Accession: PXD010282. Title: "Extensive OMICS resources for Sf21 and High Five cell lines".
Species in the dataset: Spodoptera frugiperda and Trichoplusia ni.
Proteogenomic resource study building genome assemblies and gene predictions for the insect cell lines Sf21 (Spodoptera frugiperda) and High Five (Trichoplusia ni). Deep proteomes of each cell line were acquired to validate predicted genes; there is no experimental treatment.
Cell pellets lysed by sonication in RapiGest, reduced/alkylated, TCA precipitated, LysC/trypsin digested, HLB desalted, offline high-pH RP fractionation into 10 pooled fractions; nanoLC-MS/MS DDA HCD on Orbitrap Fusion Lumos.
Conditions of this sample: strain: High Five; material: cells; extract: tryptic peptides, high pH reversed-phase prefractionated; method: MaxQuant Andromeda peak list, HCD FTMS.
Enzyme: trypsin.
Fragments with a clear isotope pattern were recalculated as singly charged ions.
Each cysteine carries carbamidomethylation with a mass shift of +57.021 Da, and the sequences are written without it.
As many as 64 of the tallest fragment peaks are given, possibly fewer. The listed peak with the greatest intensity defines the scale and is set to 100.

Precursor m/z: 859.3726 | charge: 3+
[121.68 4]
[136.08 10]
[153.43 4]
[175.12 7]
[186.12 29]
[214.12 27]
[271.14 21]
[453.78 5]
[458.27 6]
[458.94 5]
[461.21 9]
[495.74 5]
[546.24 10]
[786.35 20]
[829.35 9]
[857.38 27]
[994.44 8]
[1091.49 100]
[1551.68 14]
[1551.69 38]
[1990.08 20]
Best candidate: NVGLYM[Oxidation]DDTPTFDPHAGFDYER
Chance of being right: 0.90
Error: -0.1 ppm | Bond coverage: 7 of 21 | Source protein: NADH dehydrogenase [ubiquinone] 1 beta subcomplex subunit 7 (LOC113495003, A0A7E5VMD5)
Ions assigned:
ion	m/z
y1	175.12
y7	857.38
y8	994.44
y9	1091.49
y9^2	546.24
y13	1551.69
b2	214.12
b3	271.14
a2	186.12
internal-PTFD	461.21
Y immonium	136.08